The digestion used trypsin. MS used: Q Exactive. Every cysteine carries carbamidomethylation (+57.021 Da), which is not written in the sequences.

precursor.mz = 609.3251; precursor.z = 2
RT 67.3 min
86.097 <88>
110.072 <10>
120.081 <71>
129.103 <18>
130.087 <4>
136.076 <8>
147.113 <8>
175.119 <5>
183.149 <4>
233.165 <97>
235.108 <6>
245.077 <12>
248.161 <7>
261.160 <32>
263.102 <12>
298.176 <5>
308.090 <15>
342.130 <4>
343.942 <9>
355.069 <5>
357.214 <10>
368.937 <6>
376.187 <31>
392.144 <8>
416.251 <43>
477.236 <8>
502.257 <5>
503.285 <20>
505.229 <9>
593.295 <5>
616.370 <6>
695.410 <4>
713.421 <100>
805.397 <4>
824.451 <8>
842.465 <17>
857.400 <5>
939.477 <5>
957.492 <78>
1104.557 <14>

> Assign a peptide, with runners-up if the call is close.
LFDEPLSPATK
Probability correct: 0.99

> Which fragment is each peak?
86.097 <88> L/I immonium
110.072 <10> ?
120.081 <71> F immonium
129.103 <18> y1-H2O
130.087 <4> y1-NH3
136.076 <8> ?
147.113 <8> y1
175.119 <5> ?
183.149 <4> ?
233.165 <97> a2
235.108 <6> FD-CO internal
245.077 <12> DE internal
248.161 <7> y2
261.160 <32> b2
263.102 <12> FD internal
298.176 <5> PLS internal
308.090 <15> ?
342.130 <4> DEP internal
343.942 <9> ?
355.069 <5> ?
357.214 <10> y7++
368.937 <6> ?
376.187 <31> b3
392.144 <8> FDE internal
416.251 <43> y4
477.236 <8> a4
502.257 <5> ?
503.285 <20> y5
505.229 <9> b4
593.295 <5> ?
616.370 <6> y6
695.410 <4> y7-H2O
713.421 <100> y7
805.397 <4> ?
824.451 <8> y8-H2O
842.465 <17> y8
857.400 <5> ?
939.477 <5> y9-H2O
957.492 <78> y9
1104.557 <14> y10

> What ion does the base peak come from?
m/z 713.421 is labelled y7, which refers to the last 7 residues (PLSPATK), charge 1+.